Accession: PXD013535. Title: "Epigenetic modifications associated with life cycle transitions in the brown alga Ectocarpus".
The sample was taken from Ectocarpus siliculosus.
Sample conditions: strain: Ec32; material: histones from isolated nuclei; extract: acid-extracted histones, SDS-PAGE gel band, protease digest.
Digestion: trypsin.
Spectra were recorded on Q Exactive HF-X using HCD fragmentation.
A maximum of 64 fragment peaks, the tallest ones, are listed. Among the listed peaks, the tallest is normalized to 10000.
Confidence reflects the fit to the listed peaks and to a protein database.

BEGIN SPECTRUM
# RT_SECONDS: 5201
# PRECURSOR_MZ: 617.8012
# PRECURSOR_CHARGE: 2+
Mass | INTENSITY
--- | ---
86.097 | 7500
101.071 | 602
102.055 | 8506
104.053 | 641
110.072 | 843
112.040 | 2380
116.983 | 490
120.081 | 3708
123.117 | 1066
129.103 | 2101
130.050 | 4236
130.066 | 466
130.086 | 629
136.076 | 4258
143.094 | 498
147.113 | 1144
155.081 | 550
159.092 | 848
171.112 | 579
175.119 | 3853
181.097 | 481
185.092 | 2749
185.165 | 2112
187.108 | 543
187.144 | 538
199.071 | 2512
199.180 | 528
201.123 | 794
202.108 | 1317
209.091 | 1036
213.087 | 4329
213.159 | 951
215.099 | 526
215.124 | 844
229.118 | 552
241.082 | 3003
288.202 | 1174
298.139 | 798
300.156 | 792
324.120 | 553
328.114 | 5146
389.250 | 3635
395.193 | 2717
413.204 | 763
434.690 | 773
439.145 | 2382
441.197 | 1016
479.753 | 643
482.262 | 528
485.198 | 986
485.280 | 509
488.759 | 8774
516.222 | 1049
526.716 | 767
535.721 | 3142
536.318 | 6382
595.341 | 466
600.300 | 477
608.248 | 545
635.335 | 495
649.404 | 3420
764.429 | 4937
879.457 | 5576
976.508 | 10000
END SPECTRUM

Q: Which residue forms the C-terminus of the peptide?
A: Residue: arginine (R).

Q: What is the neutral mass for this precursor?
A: 1233.588 Da = 2 × (m/z − 1.00728).

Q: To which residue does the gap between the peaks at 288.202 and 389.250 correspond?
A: The distance between the peaks is 101.048, which fits the residue mass of threonine (T), 101.048.

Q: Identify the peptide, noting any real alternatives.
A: [Acetyl]-SEPDDLFTLR
Reliability: 99%

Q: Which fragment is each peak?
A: y8 (976.508) | y8(2+) (488.759) | a1 (102.055) | imm(L/I) (86.097) | y4 (536.318) | y7 (879.457) | internal PDD (328.114) | y6 (764.429) | internal PD (213.087) | b1 (130.050) | y1 (175.119) | imm(F) (120.081) | y3 (389.250) | y5 (649.404) | b2-18 (241.082) | internal PD-28 (185.092) | y2 (288.202) | internal PDDL (441.197) | internal DL-28 (201.123) | y8-18(2+) (479.753) | internal DL (229.118)

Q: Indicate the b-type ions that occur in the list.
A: b1.

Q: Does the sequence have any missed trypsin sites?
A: No.